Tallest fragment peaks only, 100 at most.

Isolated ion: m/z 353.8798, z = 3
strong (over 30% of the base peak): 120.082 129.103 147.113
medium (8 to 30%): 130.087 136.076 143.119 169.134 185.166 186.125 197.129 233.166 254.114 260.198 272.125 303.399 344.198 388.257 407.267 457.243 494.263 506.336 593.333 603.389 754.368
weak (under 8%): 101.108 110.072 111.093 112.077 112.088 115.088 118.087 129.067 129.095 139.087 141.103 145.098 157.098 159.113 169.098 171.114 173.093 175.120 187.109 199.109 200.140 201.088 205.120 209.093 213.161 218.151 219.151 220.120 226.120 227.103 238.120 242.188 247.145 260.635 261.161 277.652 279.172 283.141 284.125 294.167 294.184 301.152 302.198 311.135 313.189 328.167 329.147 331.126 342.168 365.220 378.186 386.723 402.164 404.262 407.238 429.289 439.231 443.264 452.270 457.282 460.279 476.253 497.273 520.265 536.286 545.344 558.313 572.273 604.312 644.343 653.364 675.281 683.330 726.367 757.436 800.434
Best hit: (+27.99)-KDGKPVFLK - 90%
Formula: C50H82N12O13; Theoretical neutral mass: 1058.6124 Da; Precursor mass error: +4.8 ppm; Share of listed intensity explained: 62%; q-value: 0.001; Measured neutral mass: 1058.618 Da
Peak annotations:
m/z 101.108: K immonium
m/z 120.082: F immonium
m/z 129.103: a1
m/z 130.087: y1-NH3
m/z 147.113: y1
m/z 157.098: b1
m/z 169.134: int PV-CO
m/z 186.125: int GK
m/z 197.129: int PV
m/z 219.151: int VF-CO
m/z 220.120: b4-H2O²⁺
m/z 233.166: int FL-CO
m/z 242.188: y2-H2O
m/z 247.145: int VF
m/z 254.114: b2-H2O
m/z 260.198: y2
m/z 261.161: int FL
m/z 272.125: b2
m/z 277.652: b5²⁺
m/z 301.152: a3
m/z 302.198: y5²⁺
m/z 311.135: b3-H2O
m/z 329.147: b3
m/z 344.198: int PVF
m/z 407.267: y3
m/z 439.231: b4-H2O
m/z 443.264: y8-H2O²⁺
m/z 452.270: y8²⁺
m/z 457.243: b4
m/z 457.282: int PVFL
m/z 506.336: y4
m/z 536.286: b5-H2O
m/z 603.389: y5
m/z 653.364: b6
m/z 800.434: b7

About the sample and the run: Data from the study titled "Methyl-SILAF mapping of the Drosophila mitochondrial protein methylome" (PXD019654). The sample was taken from Drosophila melanogaster. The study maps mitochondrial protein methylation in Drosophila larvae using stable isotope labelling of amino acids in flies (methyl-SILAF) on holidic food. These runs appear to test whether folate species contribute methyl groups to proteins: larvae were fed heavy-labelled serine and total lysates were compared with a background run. Digestion was done with trypsin. MS/MS fragmentation: HCD.